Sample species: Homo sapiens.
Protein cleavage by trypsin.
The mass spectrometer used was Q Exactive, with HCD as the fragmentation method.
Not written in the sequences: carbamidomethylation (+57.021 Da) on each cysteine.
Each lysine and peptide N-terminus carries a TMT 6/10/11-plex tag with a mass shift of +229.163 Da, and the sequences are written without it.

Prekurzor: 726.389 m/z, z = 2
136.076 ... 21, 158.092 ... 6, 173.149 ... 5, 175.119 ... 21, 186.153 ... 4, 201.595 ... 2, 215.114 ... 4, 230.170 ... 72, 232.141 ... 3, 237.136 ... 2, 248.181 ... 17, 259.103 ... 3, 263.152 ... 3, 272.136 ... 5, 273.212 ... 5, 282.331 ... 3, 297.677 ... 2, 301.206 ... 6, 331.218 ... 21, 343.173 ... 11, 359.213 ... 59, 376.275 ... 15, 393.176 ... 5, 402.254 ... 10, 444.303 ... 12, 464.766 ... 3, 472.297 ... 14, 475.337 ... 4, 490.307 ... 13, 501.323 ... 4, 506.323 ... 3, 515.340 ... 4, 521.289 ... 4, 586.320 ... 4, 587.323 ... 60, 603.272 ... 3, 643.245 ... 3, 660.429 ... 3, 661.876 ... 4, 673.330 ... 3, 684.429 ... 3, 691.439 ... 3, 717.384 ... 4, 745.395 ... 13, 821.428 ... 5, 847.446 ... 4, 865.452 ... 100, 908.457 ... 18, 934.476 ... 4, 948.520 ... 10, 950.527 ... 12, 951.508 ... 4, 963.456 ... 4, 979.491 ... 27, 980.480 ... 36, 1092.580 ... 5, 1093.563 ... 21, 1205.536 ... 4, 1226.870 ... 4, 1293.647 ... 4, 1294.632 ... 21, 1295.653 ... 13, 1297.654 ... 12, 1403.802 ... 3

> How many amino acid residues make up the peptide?
Length: 12 residues.

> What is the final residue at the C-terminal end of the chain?
Arginine (R)

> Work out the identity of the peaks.
175.119 is y1 +R; 232.141 is y2 +G; 865.452 is y9; 980.480 is y10 +N(deam); 1093.563 is y11 +L; 359.213 is b1 +E; 472.297 is b2 +L; 587.323 is b3 +N(deam); 745.395 is b5 +GT; 908.457 is b6 +Y; 979.491 is b7 +A; 1092.580 is b8 +I; 158.092 is y1-NH3; 215.114 is y2-NH3; 272.136 is y3-NH3; 343.173 is y4-NH3; 847.446 is y9-H2O; 963.456 is y10-NH3; 331.218 is a1; 444.303 is a2; 717.384 is prec-H2O^2+; 393.176 is internal GTYA; 136.076 is Imm-Y; 230.170 is tag ion

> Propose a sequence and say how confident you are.
ELN(deam)GTYAIAGGR (99%)

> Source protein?
Tyrosine-protein kinase SYK (SYK, P43405), residues 69 to 80.

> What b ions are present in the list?
b1, b2, b3, b5, b6, b7 and b8.

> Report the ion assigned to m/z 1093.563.
For m/z 1093.563, the assignment is y11: the last 11 residues (LNGTYAIAGGR), charge 1+.

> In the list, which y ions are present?
y1, y2, y9, y10 and y11.